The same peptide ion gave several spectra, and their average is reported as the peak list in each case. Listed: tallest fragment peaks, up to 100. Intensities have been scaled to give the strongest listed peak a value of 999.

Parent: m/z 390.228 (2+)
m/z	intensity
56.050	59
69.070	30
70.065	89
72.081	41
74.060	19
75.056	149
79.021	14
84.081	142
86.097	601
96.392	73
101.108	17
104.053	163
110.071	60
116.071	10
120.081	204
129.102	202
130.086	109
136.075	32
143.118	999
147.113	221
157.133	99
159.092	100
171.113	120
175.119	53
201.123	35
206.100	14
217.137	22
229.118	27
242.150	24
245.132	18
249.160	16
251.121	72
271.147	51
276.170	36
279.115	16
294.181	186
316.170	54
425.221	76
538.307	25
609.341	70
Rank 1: GIALMFK (very high, 99%)
Elemental formula: C37H62N8O8S
Monoisotopic mass: 778.4411 Da
Explained intensity: 78%
Peak labels: a2 143.118; imm L/I 86.097; y1 147.113; imm F 120.081; y1-H2O 129.102; y2 294.181; imm M 104.053; imm K-NH3 84.081; b2 171.113; y1-NH3 130.086; y3 425.221; internal MF-CO 251.121; y5 609.341; internal ALM 316.170; y2-H2O 276.170; y4 538.307; b3 242.150; internal LM-CO 217.137; internal LM 245.132; imm K 101.108; internal MF 279.115

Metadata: Sample: Escherichia coli. Fragmentation method: HCD.